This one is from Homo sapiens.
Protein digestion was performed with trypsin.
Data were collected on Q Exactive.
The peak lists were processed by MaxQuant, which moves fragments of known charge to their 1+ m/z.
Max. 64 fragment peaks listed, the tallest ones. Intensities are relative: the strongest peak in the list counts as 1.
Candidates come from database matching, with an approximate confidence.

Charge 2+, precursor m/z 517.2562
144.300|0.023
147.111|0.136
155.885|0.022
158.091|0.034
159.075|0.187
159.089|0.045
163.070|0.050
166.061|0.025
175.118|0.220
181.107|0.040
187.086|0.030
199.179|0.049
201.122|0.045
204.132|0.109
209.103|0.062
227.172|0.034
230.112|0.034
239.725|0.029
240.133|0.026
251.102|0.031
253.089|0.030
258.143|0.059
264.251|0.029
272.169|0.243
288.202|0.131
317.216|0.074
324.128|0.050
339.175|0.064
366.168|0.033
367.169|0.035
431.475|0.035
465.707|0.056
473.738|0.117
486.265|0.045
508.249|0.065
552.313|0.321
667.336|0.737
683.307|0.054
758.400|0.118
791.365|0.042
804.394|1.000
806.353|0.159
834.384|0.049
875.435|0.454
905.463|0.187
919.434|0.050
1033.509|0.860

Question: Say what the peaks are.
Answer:
- 175.12: y_1
- 288.20: y_2
- 552.31: y_4
- 667.34: y_5
- 804.39: y_6
- 875.44: y_7
- 473.74: y_8++
- 159.08: b_2
- 230.11: b_3
- 367.17: b_4
- 158.09: y_1-NH3
- 339.18: a_4
- 508.25: p-H2O++
- 181.11: internal AH-CO
- 209.10: internal AH
- 253.09: internal HD
- 324.13: internal AHD

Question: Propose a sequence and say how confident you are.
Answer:
* SAAHDYTLR (0.99)

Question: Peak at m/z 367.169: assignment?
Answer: What appears at m/z 367.169 is b_4, namely the first 4 residues (SAAH), charge 1+.

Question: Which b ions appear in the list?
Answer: b2, b3 and b4.